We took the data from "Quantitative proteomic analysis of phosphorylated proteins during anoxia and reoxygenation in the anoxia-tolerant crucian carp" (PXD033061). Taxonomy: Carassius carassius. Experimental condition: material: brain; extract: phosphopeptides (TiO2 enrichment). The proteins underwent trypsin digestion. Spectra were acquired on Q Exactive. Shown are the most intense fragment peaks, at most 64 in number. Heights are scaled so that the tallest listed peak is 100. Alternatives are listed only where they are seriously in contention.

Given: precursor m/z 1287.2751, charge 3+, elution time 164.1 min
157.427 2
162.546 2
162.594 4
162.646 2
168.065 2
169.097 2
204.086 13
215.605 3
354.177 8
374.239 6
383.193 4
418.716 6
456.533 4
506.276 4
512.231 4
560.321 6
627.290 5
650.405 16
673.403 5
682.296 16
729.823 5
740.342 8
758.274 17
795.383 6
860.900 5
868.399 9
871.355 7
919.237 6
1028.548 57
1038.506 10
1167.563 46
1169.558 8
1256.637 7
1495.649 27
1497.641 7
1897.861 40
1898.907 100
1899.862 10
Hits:
- DPGLDELGAGLEPAC(cam)PGGAAIPEC(cam)QQDIPEEIWNIK (0.90)
PTMs: carbamidomethylation on C15 and carbamidomethylation on C24
Molecular formula: C167H259N43O58S2
Calculated monoisotopic mass: 3858.8081 Da
Precursor error: -1.2 ppm
Intensity explained: 64%
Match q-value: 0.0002
Protein: non-specific serine/threonine protein kinase (LOC113062903, A0A6P6LW51)
Annotated peaks:
157.427 2 [?]
162.546 2 [?]
162.594 4 [?]
162.646 2 [?]
168.065 2 [?]
169.097 2 [int(PA)]
204.086 13 [?]
215.605 3 [?]
354.177 8 [int(PGGAA)]
374.239 6 [y(3)]
383.193 4 [b(4)]
418.716 6 [?]
456.533 4 [?]
506.276 4 [?]
512.231 4 [int(PGLDE)]
560.321 6 [y(4)]
627.290 5 [?]
650.405 16 [?]
673.403 5 [y(5)]
682.296 16 [?]
729.823 5 [?]
740.342 8 [b(7)]
758.274 17 [int(PEC(cam)QQD)]
795.383 6 [?]
860.900 5 [?]
868.399 9 [b(9)]
871.355 7 [?]
919.237 6 [?]
1028.548 57 [y(8)]
1038.506 10 [b(11)]
1167.563 46 [b(12)]
1169.558 8 [?]
1256.637 7 [y(10)]
1495.649 27 [b(15)]
1497.641 7 [?]
1897.861 40 [?]
1898.907 100 [y(15)]
1899.862 10 [?]